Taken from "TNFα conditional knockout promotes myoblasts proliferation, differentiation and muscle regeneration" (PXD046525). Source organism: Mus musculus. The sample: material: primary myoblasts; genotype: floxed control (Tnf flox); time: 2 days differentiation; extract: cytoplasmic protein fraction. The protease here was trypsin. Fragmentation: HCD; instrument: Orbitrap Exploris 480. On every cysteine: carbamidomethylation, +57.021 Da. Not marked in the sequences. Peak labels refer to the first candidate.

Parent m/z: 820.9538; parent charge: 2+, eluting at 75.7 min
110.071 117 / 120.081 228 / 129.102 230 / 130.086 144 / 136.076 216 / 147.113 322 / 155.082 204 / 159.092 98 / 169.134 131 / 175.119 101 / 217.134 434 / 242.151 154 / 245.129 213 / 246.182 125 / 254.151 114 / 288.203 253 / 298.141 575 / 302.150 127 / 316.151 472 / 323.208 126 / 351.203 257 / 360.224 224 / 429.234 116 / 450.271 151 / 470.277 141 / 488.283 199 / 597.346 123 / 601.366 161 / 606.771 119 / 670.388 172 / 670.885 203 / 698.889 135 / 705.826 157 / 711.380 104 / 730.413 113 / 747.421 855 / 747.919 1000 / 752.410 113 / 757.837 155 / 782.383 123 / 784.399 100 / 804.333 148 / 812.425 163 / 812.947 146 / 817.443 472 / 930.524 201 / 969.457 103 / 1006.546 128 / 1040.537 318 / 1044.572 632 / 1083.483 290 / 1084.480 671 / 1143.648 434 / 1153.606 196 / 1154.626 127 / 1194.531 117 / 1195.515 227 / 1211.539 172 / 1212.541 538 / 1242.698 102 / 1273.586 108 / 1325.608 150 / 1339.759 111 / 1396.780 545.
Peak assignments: 120.08: imm. F, 129.10: y1-H2O, 130.09: y1-NH3, 147.11: y1, 155.08: PG internal, 217.13: a2, 242.15: IQ internal, 245.13: b2, 246.18: y2, 254.15: GPV internal, 302.15: b3, 351.20: PGPV internal, 360.22: y3, 450.27: PGPVV internal, 488.28: y4, 597.35: b6, 601.37: y5, 670.39: y12++, 670.89: y12++ iso1, 698.89: y13++, 711.38: b7, 730.41: y6, 747.42: y14++, 747.92: y14++ iso1, 817.44: y7, 930.52: y8, 1040.54: b10, 1044.57: y9, 1143.65: y10, 1242.70: y11, 1339.76: y12, 1396.78: y13
Peptide matches: {"FPGPVVNLSEIQNVK": 0.99}
Modifications: none; Formula: C75H121N19O22; Calculated mass: 1639.8934 Da; Precursor mass error: -0.2 ppm; Bonds covered: 14 of 14; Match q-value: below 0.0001; Protein: Small muscular protein (Smpx, Q9DC77); Location: 60-74; Species: Mus musculus; Precursor neutral mass: 1639.893 Da; Order taken from the database: none